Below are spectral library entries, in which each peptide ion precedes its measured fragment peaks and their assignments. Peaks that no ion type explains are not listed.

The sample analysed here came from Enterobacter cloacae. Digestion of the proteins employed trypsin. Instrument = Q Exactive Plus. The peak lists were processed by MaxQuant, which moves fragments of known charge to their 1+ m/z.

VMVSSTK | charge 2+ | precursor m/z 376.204
	60.045:0.037 [Imm-S]
	72.082:1.000 [Imm-V]
	74.061:0.053 [Imm-T]
	84.082:0.123 [Imm-K-NH3]
	104.053:0.106 [Imm-M]
	129.103:0.174 [y1-H2O]
	130.087:0.053 [y1-NH3]
	147.113:0.138 [y1]
	203.122:0.629 [a2]
	230.149:0.025 [y2-H2O]
	231.117:0.153 [b2]
	248.161:0.113 [y2]
	335.193:0.138 [y3]
	404.219:0.036 [y4-H2O]
	422.225:0.256 [y4]
	503.283:0.056 [y5-H2O]
	521.294:0.621 [y5]
	652.334:0.371 [y6]
Confidence in the match: 99%